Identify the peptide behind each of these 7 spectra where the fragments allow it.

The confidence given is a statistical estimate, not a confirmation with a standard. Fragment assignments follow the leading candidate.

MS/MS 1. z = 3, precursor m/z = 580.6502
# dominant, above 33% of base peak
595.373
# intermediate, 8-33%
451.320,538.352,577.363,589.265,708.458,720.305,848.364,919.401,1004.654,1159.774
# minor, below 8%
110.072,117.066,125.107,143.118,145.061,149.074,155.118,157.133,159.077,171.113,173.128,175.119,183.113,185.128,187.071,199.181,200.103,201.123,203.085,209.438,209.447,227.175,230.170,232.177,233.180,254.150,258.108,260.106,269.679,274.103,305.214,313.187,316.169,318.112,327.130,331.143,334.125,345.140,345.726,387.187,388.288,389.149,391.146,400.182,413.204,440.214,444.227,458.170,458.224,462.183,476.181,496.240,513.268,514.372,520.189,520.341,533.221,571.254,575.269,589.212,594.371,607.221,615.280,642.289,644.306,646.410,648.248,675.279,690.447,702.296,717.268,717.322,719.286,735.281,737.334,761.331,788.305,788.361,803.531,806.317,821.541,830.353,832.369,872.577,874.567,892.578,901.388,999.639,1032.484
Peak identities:
mz,ion
451.320,y1
538.352,y2
269.679,y2(2+)
595.373,y3
708.458,y4
821.541,y5
892.578,y6
201.123,b2
387.187,b4
458.224,b5
589.265,b6
720.305,b7
848.364,b8
919.401,b9
1032.484,b10
520.341,y2-H2O
577.363,y3-H2O
690.447,y4-H2O
345.726,y4-H2O(2+)
803.531,y5-H2O
874.567,y6-H2O
183.113,b2-H2O
254.150,b3-H2O
440.214,b5-H2O
571.254,b6-H2O
702.296,b7-H2O
830.353,b8-H2O
901.388,b9-H2O
173.128,a2
117.066,internal GS-CO
143.118,internal LG-CO
145.061,internal GS
157.133,internal AL-CO
159.077,internal SA
171.113,internal LG
185.128,internal AL
187.071,internal AD
199.181,internal LL-CO
200.103,internal QA
203.085,internal AM
227.175,internal LL
258.108,internal ADA
260.106,internal MQ
274.103,internal SAD
313.187,internal QAL
318.112,internal DAM
331.143,internal MQA
334.125,internal AMM
345.140,internal SADA
389.149,internal ADAM
391.146,internal MMQ
444.227,internal MQAL
462.183,internal AMMQ
305.214,whole tag
Top hit: LSADAMMQALLGSK[TMTpro]
Probability correct: 99%
Taxon: Python bivittatus

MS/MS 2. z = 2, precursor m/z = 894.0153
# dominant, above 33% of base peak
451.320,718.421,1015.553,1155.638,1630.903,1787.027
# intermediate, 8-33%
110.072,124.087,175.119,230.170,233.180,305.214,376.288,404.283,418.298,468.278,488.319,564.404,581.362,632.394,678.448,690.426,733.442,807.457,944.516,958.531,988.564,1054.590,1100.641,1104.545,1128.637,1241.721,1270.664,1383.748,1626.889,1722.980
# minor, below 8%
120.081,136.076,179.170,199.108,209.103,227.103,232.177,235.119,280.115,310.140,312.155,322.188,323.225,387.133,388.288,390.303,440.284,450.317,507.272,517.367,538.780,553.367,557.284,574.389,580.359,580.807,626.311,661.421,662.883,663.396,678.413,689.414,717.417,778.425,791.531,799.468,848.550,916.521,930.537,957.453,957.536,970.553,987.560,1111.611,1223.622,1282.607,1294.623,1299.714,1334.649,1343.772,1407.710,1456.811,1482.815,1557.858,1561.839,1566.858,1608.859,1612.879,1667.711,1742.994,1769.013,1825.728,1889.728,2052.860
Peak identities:
mz,ion
175.119,y1
488.319,y4
799.468,y7
957.536,y9
1054.590,y10
1155.638,y11
1270.664,y12
1383.748,y13
404.283,b1
517.367,b2
632.394,b3
733.442,b4
988.564,b7
1299.714,b10
970.553,b7-H2O
376.288,a1
1787.027,p
312.155,internal PVN[Deamidated]
305.214,whole tag
Top hit: [TMTpro]-VLDTPSAPVN[Deamidated]LTVR
Probability correct: 98%
Taxon: Python bivittatus

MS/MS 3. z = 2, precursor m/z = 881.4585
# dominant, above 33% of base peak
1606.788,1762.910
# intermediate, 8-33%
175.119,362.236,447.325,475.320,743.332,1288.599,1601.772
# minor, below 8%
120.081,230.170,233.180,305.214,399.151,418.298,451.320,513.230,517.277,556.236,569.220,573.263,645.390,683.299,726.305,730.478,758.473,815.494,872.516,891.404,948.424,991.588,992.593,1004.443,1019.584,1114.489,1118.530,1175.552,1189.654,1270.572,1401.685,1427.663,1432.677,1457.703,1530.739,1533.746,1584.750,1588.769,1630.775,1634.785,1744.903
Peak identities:
mz,ion
175.119,y1
573.263,y5
743.332,y7
1004.443,y10
362.236,b1
475.320,b2
645.390,b4
758.473,b5
815.494,b6
872.516,b7
1019.584,b8
1189.654,b10
556.236,y5-NH3
726.305,y7-NH3
1270.572,y13-NH3
447.325,a2
730.478,a5
991.588,a8
399.151,internal P[Oxidation]P[Oxidation]GD
569.220,internal P[Oxidation]GP[Oxidation]P[Oxidation]GD
120.081,F immonium
305.214,whole tag
Top hit: [TMTpro]-GLP[Oxidation]GIGGFP[Oxidation]GP[Oxidation]P[Oxidation]GDR
Probability correct: 75%

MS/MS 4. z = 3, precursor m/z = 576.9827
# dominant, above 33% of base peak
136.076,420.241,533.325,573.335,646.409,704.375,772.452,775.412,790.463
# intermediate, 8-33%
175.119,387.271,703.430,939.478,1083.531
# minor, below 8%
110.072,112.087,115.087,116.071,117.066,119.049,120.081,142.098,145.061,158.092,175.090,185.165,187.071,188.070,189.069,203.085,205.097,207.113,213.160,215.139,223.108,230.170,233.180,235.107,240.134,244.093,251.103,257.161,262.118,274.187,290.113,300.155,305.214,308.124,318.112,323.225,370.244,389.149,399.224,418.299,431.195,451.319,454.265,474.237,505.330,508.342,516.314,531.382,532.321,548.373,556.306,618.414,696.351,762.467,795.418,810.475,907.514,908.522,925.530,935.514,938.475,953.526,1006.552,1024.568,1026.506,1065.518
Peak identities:
mz,ion
175.119,y1
274.187,y2
387.271,y3
516.314,y4
573.335,y5
704.375,y6
775.412,y7
938.475,y8
420.241,b1
533.325,b2
646.409,b3
703.430,b4
790.463,b5
953.526,b6
1024.568,b7
158.092,y1-NH3
257.161,y2-NH3
370.244,y3-NH3
556.306,y5-NH3
772.452,b5-H2O
935.514,b6-H2O
1006.552,b7-H2O
505.330,a2
618.414,a3
762.467,a5
925.530,a6
117.066,internal GS-CO
145.061,internal GS
175.090,internal AM-CO
185.165,internal LV-CO
187.071,internal GE
189.069,internal MG
203.085,internal AM
207.113,internal YA-CO
213.160,internal LV
223.108,internal SY-CO
235.107,internal YA
251.103,internal SY
290.113,internal GSY-H2O
300.155,internal GEL
308.124,internal GSY
318.112,internal MGE
389.149,internal AMGE
399.224,internal GELV
431.195,internal MGEL
112.087,R-NH3 immonium
136.076,Y immonium
305.214,whole tag
939.478,y8 13C
Top hit: [TMTpro]-DLIGSYAMGELVR selected as M+1
Probability correct: 99%
Taxon: Python bivittatus

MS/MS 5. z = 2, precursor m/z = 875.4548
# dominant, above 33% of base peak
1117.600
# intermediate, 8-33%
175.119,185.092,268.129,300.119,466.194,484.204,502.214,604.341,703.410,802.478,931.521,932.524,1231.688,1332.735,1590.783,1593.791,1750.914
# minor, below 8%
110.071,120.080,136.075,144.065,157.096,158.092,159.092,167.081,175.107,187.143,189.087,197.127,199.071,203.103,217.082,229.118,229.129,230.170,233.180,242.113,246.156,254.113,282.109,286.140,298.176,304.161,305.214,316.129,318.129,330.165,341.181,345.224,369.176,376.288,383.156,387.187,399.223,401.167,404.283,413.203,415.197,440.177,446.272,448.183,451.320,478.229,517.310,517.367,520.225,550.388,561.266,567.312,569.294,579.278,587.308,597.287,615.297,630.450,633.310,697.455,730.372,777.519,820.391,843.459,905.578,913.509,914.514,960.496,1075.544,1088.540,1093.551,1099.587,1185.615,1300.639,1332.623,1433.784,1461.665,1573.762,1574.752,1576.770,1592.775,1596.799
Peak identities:
mz,ion
175.119,y1
246.156,y2
345.224,y3
446.272,y4
517.310,y5
604.341,y6
703.410,y7
802.478,y8
931.521,y9
1117.600,y10
217.082,b2
318.129,b3
520.225,b5
633.310,b6
158.092,y1-NH3
229.129,y2-NH3
913.509,y9-H2O
1099.587,y10-H2O
199.071,b2-H2O
300.119,b3-H2O
401.167,b4-H2O
502.214,b5-H2O
615.297,b6-H2O
189.087,a2
175.107,internal TT-CO
185.092,internal TT-H2O
203.103,internal TT
229.118,internal EV
316.129,internal WE
415.197,internal WEV
159.092,W immonium
Top hit: DTTTTLWEVVSATVAR
Probability correct: 99%
Taxon: Python bivittatus

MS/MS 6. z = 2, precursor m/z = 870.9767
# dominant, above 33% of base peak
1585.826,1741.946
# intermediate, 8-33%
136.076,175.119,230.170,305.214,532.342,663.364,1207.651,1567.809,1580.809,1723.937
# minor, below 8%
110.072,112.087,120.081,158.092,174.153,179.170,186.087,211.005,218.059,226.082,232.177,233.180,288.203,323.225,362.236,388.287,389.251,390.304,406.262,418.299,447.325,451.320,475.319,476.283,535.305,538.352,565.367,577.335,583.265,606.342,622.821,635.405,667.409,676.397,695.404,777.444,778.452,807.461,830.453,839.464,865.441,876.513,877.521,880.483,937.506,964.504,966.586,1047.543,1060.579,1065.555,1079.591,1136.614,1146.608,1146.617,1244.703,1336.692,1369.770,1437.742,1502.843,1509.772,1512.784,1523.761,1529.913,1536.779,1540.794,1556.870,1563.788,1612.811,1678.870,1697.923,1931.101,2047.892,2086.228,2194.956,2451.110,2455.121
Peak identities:
mz,ion
175.119,y1
288.203,y2
389.251,y3
476.283,y4
577.335,y5
676.397,y6
777.444,y7
876.513,y8
406.262,b1
535.305,b2
606.342,b3
663.364,b4
865.441,b5
964.504,b6
1065.555,b7
158.092,y1-NH3
1060.579,y9-H2O
1047.543,b7-H2O
1146.608,b8-H2O
112.087,R-NH3 immonium
305.214,whole tag
Top hit: [TMTpro]-TEAGW[Oxidation]VTVTSTLR
Probability correct: 40%

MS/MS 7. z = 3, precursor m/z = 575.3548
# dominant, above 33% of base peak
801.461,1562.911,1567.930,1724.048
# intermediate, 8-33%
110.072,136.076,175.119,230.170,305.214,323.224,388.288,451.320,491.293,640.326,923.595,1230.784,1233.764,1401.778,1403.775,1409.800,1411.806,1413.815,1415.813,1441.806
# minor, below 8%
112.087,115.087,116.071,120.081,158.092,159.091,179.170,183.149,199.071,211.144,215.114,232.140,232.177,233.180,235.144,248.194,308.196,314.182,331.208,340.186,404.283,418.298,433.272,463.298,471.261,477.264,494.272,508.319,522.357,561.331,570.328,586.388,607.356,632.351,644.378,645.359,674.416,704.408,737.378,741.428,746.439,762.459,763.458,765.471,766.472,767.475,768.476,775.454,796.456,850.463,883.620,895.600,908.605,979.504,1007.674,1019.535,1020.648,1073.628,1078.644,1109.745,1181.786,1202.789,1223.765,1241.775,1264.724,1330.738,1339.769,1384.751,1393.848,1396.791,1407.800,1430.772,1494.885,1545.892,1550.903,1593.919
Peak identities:
mz,ion
175.119,y1
232.140,y2
331.208,y3
494.272,y4
607.356,y5
704.408,y6
801.461,y7
1233.764,y8
491.293,b1
923.595,b2
1020.648,b3
1230.784,b5
1393.848,b6
158.092,y1-NH3
215.114,y2-NH3
314.182,y3-NH3
766.472,b8-H2O(2+)
463.298,a1
895.600,a2
1202.789,a5
1724.048,p
308.196,internal PPI
471.261,internal PPIY
570.328,internal PPIYV
112.087,R-NH3 immonium
136.076,Y immonium
159.091,W immonium
305.214,whole tag
Top hit: [TMTpro]-WK[TMTpro]PPIYVGR
Probability correct: 99%
Taxon: Python bivittatus

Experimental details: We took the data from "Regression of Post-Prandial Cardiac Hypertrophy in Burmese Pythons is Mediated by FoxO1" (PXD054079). The sample was sourced from Python bivittatus. The study asks how post-prandial cardiac hypertrophy in Burmese pythons regresses during fasting after a meal. Python ventricular tissue from several feeding timepoints (2 pythons per timepoint, 2 preparations per ventricle) was profiled by TMT-based proteomics alongside transcriptomics, and FoxO1 function was tested in cultured cardiomyocytes treated with post-fed python plasma. Proteolytic enzyme: trypsin. Instrument: Q Exactive HF-X. The peak lists were processed by MaxQuant, which moves fragments of known charge to their 1+ m/z.